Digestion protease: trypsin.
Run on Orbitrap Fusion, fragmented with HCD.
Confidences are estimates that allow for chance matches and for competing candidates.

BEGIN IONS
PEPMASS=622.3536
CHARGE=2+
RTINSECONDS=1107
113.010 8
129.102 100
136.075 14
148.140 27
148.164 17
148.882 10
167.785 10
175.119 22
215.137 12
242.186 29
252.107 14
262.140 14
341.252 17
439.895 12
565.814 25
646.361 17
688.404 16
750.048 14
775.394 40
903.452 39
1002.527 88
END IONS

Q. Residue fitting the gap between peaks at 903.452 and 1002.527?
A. With a residue mass of 99.068, valine (V) matches the gap of 99.075.

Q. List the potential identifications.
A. LKVQEQELTR
Confidence: very high, 99%

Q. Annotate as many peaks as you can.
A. y1 175.12 | y5 646.36 | y6 775.39 | y7 903.45 | y8 1002.53 | y9++ 565.81 | b2 242.19 | b3 341.25

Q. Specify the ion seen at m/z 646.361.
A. Ion y5 is the peak at m/z 646.361: the last 5 residues (QELTR), charge 1+.

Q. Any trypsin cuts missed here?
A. Count: 1. Location: after K2.

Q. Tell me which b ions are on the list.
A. b2 and b3.